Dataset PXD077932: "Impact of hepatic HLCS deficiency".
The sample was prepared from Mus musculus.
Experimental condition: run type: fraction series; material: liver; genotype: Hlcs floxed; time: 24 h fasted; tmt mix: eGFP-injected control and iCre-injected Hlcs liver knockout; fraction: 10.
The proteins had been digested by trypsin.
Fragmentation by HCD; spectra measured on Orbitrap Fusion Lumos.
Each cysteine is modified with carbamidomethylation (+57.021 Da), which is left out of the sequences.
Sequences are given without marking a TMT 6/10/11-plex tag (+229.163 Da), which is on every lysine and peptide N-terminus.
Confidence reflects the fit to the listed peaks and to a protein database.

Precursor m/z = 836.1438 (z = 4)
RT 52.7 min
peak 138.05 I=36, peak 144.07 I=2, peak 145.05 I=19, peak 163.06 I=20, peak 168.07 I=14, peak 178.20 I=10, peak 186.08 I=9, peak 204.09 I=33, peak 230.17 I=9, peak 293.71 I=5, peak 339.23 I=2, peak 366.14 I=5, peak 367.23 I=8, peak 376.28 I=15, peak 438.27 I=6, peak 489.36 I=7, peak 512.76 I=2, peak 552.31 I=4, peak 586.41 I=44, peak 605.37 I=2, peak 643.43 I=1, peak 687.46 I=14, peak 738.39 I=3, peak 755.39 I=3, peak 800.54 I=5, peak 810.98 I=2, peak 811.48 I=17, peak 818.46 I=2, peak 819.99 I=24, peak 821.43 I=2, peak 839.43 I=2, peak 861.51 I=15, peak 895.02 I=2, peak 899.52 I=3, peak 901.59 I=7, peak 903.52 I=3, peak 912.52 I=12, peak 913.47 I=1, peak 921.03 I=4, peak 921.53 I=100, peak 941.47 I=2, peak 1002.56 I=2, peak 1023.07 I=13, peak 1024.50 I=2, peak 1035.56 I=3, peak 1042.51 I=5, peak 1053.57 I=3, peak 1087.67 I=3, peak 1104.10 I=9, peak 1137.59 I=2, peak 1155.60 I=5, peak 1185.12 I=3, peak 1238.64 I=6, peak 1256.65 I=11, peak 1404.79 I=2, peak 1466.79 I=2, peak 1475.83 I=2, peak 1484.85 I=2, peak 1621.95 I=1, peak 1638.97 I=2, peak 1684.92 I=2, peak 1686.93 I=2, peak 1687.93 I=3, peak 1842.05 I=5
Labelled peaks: 138.05 = ox HexNAc fragment, 144.07 = ox HexNAc fragment, 168.07 = ox HexNAc-2H2O, 186.08 = ox HexNAc-H2O, 204.09 = ox HexNAc, 230.17 = tag ion, 293.71 = y3 2+, 339.23 = a1, 366.14 = ox HexHexNAc, 367.23 = b1, 376.28 = y1, 438.27 = b2, 489.36 = y2, 552.31 = b3, 586.41 = y3, 687.46 = y4, 738.39 = b4, 800.54 = y5, 819.99 = Y0 2+, 821.43 = b5-H2O, 839.43 = b5, 901.59 = y6, 921.53 = Y1 2+, 1023.07 = Y2 2+, 1035.56 = b7-H2O, 1053.57 = b7, 1087.67 = y7, 1104.10 = Y3 2+, 1185.12 = Y4 2+, 1638.97 = Y0, 1842.05 = Y1
Top hit: HAN[Glycan:HexNAc2Hex8]WTLTPLK (confidence 0.90)
Modifications: an N-glycan of composition HexNAc2Hex8 on N3; Formula: C135[13C]8H231N19[15N]2O68; Matched intensity: 70%; Bond coverage: 9 of 9; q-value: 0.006; Protein match: Serum paraoxonase/arylesterase 1 (Pon1, P52430); Organism: Mus musculus